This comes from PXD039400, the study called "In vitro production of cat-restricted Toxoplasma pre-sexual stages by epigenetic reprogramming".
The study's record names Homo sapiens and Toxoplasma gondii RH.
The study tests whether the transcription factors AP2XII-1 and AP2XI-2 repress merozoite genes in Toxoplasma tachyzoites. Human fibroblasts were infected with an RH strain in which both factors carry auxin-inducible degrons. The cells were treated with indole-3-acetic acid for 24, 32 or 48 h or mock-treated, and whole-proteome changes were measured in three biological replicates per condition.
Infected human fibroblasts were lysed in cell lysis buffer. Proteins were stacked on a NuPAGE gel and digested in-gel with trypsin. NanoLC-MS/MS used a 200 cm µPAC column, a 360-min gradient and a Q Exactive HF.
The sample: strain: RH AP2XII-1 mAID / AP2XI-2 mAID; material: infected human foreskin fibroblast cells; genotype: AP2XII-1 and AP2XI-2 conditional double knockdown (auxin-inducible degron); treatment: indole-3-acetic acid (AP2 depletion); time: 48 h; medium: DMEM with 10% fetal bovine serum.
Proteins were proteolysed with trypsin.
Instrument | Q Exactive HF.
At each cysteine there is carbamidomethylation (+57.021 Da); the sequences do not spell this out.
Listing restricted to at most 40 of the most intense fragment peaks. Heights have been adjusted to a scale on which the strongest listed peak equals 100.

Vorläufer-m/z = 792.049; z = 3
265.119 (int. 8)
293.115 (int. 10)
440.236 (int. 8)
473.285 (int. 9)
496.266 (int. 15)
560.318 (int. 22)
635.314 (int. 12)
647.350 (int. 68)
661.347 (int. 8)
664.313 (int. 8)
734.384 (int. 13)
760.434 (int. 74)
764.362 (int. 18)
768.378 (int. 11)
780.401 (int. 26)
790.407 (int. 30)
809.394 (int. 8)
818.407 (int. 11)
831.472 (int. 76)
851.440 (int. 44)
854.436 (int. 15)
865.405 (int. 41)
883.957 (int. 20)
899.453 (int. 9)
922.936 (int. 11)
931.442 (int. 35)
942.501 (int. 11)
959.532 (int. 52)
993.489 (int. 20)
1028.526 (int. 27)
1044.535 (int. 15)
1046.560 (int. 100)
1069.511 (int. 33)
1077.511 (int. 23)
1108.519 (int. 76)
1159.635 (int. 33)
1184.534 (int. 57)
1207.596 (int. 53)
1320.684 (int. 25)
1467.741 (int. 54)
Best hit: YEEWWIFLVDKTESASTGGR
ID confidence: 99%
Calculated monoisotopic mass: 2373.1277 Da; Share of listed intensity explained: 30%; Backbone bonds with an ion: 10 of 19; Protein: DnaJ domain-containing protein (BN1205_073760, B9PKL4); Residues: 500-519; Protein's organism: Toxoplasma gondii; Neutral mass: 2373.125 Da; Order not fixed by the main ion series: Y1-E2, E3-W4, W5-I6, S14-R20
Assignments: 635.314 is y7; 764.362 is y8; 865.405 is y9; 993.489 is y10; 1108.519 is y11; 1207.596 is y12; 1320.684 is y13; 1467.741 is y14; 734.384 is y14 2+; 883.957 is y16 2+; 293.115 is b2; 265.119 is a2